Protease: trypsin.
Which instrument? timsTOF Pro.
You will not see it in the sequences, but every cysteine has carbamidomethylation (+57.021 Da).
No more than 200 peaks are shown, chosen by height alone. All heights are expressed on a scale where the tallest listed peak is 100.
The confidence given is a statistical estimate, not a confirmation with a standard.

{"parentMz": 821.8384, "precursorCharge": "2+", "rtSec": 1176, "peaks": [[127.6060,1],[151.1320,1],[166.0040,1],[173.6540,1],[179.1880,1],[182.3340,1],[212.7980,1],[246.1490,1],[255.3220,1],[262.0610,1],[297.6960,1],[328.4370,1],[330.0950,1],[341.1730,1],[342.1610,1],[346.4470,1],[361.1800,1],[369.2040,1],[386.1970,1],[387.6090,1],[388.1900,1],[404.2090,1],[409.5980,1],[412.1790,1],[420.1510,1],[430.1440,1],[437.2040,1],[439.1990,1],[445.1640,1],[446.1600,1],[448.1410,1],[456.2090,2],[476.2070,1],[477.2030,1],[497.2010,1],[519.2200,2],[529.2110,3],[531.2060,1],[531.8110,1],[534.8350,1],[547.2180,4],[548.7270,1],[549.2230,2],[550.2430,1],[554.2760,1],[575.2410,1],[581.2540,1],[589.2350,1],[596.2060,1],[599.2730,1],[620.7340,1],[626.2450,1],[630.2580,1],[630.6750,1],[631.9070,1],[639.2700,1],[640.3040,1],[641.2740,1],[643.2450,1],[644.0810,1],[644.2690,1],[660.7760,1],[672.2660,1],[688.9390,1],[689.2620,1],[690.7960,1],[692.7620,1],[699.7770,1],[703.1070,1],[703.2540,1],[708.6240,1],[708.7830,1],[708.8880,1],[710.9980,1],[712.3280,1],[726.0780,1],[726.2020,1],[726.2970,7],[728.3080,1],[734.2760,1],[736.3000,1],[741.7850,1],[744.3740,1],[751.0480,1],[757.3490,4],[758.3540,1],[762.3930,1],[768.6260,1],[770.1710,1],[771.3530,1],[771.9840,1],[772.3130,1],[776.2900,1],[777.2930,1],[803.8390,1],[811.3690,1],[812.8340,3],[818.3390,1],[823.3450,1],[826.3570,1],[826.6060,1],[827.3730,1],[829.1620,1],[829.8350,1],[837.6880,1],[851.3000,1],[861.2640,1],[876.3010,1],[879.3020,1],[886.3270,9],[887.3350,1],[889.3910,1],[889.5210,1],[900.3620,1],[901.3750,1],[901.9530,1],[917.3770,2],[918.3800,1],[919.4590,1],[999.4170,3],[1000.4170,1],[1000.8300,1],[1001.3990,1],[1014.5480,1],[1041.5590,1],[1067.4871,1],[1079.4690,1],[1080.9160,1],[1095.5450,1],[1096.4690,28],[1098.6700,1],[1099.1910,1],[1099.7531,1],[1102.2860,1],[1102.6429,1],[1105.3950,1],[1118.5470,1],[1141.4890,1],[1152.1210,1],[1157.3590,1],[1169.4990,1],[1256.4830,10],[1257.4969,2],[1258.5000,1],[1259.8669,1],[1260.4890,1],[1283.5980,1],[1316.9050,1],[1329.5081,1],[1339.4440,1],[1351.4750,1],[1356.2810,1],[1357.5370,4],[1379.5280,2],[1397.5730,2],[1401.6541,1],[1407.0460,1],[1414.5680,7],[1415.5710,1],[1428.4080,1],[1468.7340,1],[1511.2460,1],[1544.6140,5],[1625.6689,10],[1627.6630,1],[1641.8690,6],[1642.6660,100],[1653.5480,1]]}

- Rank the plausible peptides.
  VEGTCPLCSYDDAR
Certainty: high
Close rivals: none close

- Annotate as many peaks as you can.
  361.1800 is y3; 476.2070 is y4; 519.2200 is a5; 529.2110 is b5-18; 547.2180 is b5; 548.7270 is y9^2+; 626.2450 is b6-18; 639.2700 is y5; 644.2690 is b6; 726.2970 is y6; 757.3490 is b7; 758.3540 is b7 M+1; 772.3130 is y13^2+; 812.8340 is prec-18^2+; 886.3270 is y7; 887.3350 is y7 M+1; 917.3770 is b8; 918.3800 is b8 M+1; 999.4170 is y8; 1000.4170 is y8 M+1; 1096.4690 is y9; 1256.4830 is y10; 1257.4969 is y10 M+1; 1258.5000 is y10 M+2; 1357.5370 is y11; 1379.5280 is b12-18; 1414.5680 is y12; 1415.5710 is y12 M+1; 1642.6660 is prec

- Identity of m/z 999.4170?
  The peak at m/z 999.4170 is the ion y8, which here means the last 8 residues (LCSYDDAR), charge 1+.